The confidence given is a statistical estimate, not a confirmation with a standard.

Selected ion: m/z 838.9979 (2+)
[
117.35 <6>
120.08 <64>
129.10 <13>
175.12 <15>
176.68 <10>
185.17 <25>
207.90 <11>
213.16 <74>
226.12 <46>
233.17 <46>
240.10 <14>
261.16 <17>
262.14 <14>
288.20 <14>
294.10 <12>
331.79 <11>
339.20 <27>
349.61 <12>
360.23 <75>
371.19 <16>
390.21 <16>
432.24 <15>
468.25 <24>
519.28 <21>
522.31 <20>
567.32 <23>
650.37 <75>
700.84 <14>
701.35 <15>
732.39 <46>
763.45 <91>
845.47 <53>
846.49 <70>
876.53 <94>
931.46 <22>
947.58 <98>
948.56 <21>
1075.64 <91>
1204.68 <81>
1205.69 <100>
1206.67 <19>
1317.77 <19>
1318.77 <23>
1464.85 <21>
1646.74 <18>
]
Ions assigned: y1 +R 175.12, y2 +L 288.20, y4 +YA 522.31, y5 +Q 650.37, y6 +I 763.45, y7 +L 876.53, y8 +A 947.58, y9 +Q 1075.64, y10 +E 1204.68, y11 +L 1317.77, y12 +F 1464.85, b2 +LV 213.16, b3 +F 360.23, b11 1318.77, a2 185.17, int. FL-CO 233.17, int. FL 261.16, int. LEQ 371.19, int. FLE 390.21, immonium F 120.08, y10 M+1 1205.69
Possible identities:
#1 LVFLEQALIQYALR (99%)
Monoisotopic mass: 1675.9661 Da
Mass error: +9.0 ppm
Matched intensity: 67%
Backbone bonds with an ion: 12 of 13
Protein: Serine--tRNA ligase, cytoplasmic (SARS1, P49591)
Residues: 200-213
Measured neutral mass: 1675.981 Da
Order not fixed by the main ion series: L1-V2

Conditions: Organism of origin: Homo sapiens. Fragmentation was carried out by HCD.